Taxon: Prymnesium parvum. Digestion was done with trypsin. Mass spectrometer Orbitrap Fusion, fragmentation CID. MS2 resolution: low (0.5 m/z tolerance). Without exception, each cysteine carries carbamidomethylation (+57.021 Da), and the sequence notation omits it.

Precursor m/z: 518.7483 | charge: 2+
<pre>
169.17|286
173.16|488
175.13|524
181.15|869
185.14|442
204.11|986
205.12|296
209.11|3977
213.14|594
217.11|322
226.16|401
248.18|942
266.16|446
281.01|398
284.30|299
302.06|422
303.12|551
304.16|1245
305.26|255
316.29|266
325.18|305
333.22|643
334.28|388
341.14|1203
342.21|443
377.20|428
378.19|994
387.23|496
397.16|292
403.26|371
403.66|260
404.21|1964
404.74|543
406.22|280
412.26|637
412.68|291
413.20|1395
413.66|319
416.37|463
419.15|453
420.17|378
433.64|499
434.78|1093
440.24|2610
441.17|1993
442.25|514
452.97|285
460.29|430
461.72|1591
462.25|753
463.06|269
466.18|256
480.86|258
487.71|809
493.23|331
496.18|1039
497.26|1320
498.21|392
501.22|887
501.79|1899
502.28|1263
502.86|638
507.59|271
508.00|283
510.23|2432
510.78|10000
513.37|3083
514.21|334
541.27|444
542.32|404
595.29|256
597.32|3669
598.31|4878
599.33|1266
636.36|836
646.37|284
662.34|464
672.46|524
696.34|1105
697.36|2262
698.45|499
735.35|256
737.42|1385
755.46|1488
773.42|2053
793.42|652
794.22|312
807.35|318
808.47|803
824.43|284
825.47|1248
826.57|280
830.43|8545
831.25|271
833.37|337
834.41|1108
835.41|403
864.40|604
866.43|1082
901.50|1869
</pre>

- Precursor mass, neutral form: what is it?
  1035.482 Da = 2 × (m/z − 1.00728).

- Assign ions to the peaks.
  y2	204.11
y3	333.22
y4	496.18
y5	597.32
y6	696.34
y7	824.43
b2	213.14
b3	341.14
b4	440.24
b5	541.27
b7	833.37
a2	185.14

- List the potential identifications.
  DPQVTYEGK, probability 99%

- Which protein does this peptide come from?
  Nucleoside-diphosphate kinase (AB1Y20_013853, A0AB34IGK2), residues 194 to 202.

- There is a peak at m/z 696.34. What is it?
  The peak at m/z 696.34 belongs to y6, i.e. the last 6 residues (VTYEGK), charge 1+.

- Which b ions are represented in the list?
  b2, b3, b4, b5 and b7.